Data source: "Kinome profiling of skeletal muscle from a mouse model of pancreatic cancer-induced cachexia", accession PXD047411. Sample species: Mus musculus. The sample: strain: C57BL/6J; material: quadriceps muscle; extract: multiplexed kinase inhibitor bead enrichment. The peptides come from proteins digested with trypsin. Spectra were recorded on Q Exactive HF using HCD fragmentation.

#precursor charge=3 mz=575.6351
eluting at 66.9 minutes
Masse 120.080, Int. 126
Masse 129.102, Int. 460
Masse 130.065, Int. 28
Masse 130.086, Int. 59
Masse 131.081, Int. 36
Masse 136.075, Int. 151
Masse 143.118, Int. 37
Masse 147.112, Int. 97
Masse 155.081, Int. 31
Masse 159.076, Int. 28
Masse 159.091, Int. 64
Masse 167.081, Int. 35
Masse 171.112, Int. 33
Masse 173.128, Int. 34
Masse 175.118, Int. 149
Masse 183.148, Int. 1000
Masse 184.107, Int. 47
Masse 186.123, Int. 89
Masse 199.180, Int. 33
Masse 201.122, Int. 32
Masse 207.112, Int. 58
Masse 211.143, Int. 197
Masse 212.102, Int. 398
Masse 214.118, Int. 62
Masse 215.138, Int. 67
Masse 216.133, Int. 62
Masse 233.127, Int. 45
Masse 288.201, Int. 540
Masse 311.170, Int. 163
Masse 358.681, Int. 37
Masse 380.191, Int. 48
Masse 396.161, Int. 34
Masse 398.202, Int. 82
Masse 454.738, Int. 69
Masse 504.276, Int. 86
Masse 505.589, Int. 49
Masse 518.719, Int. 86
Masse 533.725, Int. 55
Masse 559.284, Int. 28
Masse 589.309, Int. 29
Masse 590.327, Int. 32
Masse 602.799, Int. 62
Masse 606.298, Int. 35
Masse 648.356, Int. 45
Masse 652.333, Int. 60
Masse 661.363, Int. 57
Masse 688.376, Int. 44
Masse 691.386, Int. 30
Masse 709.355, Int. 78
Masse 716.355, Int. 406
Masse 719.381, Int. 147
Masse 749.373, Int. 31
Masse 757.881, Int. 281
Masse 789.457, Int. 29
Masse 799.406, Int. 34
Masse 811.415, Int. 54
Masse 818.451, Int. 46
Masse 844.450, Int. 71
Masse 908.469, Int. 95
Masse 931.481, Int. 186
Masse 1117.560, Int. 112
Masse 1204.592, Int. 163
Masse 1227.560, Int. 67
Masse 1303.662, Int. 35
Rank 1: PIPNVSWSKPDTDLR (prob. 99%)
Elemental formula: C77H121N21O24
Calculated mass: 1723.8893 Da
Mass error: -3.4 ppm
Share of listed intensity explained: 66%
Taxon: Mus musculus
Order taken from the database: P1-I2, P10-D11, T12-D13
Fragment ions: 159.091: imm. W | 175.118: y1+ | 183.148: a2+ | 184.107: internal PN-CO | 186.123: internal NV-CO | 211.143: b2+ | 212.102: internal PN | 214.118: internal NV | 216.133: internal SK | 288.201: y2+ | 311.170: internal PNV | 358.681: y6++ | 398.202: internal PNVS | 504.276: y4+ | 505.589: y13+++ | 559.284: y9++ | 590.327: b6-H2O+ | 602.799: y10++ | 652.333: y11++ | 709.355: y12++ | 716.355: y6+ | 749.373: y13-NH3++ | 757.881: y13++ | 844.450: y7+ | 931.481: y8+ | 1117.560: y9+ | 1204.592: y10+ | 1303.662: y11+